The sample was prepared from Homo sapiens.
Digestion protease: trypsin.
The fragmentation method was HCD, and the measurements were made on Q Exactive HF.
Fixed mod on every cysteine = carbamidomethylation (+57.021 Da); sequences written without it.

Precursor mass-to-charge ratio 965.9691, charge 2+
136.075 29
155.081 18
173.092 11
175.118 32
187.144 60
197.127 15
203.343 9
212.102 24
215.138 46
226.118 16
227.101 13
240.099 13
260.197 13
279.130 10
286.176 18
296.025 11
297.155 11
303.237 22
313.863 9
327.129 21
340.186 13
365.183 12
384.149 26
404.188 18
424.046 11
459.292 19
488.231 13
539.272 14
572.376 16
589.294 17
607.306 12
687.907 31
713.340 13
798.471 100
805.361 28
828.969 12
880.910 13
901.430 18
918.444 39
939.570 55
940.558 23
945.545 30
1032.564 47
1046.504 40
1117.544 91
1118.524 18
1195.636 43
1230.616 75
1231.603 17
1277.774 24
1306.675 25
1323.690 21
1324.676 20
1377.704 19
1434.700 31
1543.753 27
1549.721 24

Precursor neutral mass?
First m/z − 1.00728, then × 2: 1929.924 Da.

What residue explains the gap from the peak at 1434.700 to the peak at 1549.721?
The gap equals 115.021 and corresponds to aspartate (D), which has a residue mass of 115.027.

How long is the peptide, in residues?
Residue count: 17.

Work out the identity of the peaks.
175.118: y1
327.129: int. PND
365.183: b4-17
384.149: int. GPND
404.188: y3
607.306: y10-17^2
805.361: y6
880.910: y15^2
901.430: y7-17
918.444: y7
1046.504: y8
1117.544: y9
1230.616: y10
1377.704: y11
1434.700: y12
1549.721: y13

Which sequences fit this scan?
IGPNDGFLAQLCQLNDR
Reliability: 99%
Not ruled out: n/a

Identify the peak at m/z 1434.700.
You are looking at y12 at m/z 1434.700, which corresponds to the last 12 residues (GFLAQLCQLNDR), charge 1+.

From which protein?
Dual specificity protein phosphatase 3 (DUSP3, P51452), residues 160 to 176.

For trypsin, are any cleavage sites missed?
Count: 0.